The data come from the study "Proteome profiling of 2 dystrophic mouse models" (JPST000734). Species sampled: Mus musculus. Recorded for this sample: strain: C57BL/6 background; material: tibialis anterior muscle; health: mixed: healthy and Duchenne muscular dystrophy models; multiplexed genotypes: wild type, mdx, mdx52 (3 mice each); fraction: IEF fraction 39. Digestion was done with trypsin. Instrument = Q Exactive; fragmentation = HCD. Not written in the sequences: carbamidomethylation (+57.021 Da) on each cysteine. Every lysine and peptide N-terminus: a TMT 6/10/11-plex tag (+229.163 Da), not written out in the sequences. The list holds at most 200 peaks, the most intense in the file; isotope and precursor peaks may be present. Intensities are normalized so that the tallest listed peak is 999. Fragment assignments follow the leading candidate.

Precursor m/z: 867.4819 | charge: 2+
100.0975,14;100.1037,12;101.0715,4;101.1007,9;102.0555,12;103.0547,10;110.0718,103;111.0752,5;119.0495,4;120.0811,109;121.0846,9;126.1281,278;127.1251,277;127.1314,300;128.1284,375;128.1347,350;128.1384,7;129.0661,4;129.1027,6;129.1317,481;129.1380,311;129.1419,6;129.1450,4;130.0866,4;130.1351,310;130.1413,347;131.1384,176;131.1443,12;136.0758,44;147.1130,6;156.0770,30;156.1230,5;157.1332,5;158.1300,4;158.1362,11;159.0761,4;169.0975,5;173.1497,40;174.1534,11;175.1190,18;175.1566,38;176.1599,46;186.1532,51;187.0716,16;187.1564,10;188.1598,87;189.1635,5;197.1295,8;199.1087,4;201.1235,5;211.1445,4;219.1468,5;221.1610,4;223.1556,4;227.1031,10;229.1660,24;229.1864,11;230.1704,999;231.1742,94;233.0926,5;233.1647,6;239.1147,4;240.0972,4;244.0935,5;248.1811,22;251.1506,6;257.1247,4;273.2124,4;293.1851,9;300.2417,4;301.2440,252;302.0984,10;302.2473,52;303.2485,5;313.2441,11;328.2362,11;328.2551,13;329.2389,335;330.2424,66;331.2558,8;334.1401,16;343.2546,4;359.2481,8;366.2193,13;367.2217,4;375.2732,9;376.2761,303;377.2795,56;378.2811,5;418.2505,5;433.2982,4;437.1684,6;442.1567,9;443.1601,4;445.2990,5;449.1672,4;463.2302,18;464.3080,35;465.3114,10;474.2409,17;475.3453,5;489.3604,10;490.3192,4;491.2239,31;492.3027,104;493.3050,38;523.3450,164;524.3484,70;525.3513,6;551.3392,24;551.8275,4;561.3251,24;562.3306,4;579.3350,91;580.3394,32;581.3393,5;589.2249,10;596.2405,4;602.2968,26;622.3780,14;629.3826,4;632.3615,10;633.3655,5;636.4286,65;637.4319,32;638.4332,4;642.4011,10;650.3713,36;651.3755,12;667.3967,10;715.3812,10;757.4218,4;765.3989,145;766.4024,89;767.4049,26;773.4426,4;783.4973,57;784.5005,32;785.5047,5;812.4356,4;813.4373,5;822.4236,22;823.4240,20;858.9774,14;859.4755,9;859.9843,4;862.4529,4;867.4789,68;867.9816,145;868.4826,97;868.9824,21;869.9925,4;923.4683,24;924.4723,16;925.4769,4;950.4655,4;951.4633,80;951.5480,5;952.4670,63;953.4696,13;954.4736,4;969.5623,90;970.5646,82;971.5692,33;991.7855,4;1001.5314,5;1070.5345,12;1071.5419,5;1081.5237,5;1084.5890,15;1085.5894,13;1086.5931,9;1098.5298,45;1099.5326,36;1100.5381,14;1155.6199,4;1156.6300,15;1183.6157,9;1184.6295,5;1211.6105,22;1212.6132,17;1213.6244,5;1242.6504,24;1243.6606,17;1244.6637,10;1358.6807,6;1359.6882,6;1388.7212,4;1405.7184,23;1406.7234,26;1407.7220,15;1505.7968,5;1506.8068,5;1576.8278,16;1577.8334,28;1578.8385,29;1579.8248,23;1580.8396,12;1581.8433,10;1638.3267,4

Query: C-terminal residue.
Lysine (K).

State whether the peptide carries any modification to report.
No, nothing to report.

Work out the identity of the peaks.
376.28 y(1)+; 523.35 y(2)+; 636.43 y(3)+; 783.50 y(4)+; 969.56 y(6)+; 1084.59 y(7)+; 1155.62 y(8)+; 1242.65 y(9)+; 1405.72 y(10)+; 329.24 b(1)+; 492.30 b(2)+; 579.34 b(3)+; 650.37 b(4)+; 765.40 b(5)+; 822.42 b(6)+; 951.46 b(7)+; 1098.53 b(8)+; 1211.61 b(9)+; 1358.68 b(10)+; 359.25 y(1)-NH3+; 951.55 y(6)-H2O+; 561.33 b(3)-H2O+; 632.36 b(4)-H2O+; 301.24 a(1)+; 464.31 a(2)+; 551.34 a(3)+; 622.38 a(4)+; 923.47 a(7)+; 1070.53 a(8)+; 1183.62 a(9)+; 867.48 prec++; 159.08 SA internal; 187.07 AD internal; 244.09 ADG internal; 302.10 DGE internal; 334.14 GEF internal; 437.17 YSAD internal; 449.17 DGEF internal; 102.06 imm E; 120.08 imm F; 136.08 imm Y; 230.17 cleaved tag; 126.13 tag reporter; 127.13 tag reporter; 127.13 tag reporter; 128.13 tag reporter; 128.13 tag reporter; 128.14 tag reporter; 129.13 tag reporter; 129.14 tag reporter; 129.14 tag reporter; 129.15 tag reporter; 130.14 tag reporter; 130.14 tag reporter; 131.14 tag reporter; 131.14 tag reporter; 121.08 imm F iso1; 231.17 cleaved tag iso1; 302.25 a(1)+ iso1; 303.25 a(1)+ iso2; 330.24 b(1)+ iso1; 377.28 y(1)+ iso1; 378.28 y(1)+ iso2; 465.31 a(2)+ iso1; 493.31 b(2)+ iso1; 524.35 y(2)+ iso1; 525.35 y(2)+ iso2; 562.33 b(3)-H2O+ iso1; 580.34 b(3)+ iso1; 581.34 b(3)+ iso2; 633.37 b(4)-H2O+ iso1; 637.43 y(3)+ iso1; 638.43 y(3)+ iso2; 651.38 b(4)+ iso1; 766.40 b(5)+ iso1; 767.40 b(5)+ iso2; 784.50 y(4)+ iso1; 785.50 y(4)+ iso2; 823.42 b(6)+ iso1; 924.47 a(7)+ iso1; 925.48 a(7)+ iso2; 952.47 b(7)+ iso1; 953.47 b(7)+ iso2; 954.47 b(7)+ iso3; 970.56 y(6)+ iso1; 971.57 y(6)+ iso2; 1071.54 a(8)+ iso1; 1085.59 y(7)+ iso1; 1086.59 y(7)+ iso2; 1099.53 b(8)+ iso1; 1100.54 b(8)+ iso2; 1184.63 a(9)+ iso1; 1212.61 b(9)+ iso1; 1213.62 b(9)+ iso2; 1243.66 y(9)+ iso1; 1244.66 y(9)+ iso2; 1359.69 b(10)+ iso1; 1406.72 y(10)+ iso1; 1407.72 y(10)+ iso2

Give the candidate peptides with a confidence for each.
{"VYSADGEFLFK": "99%"}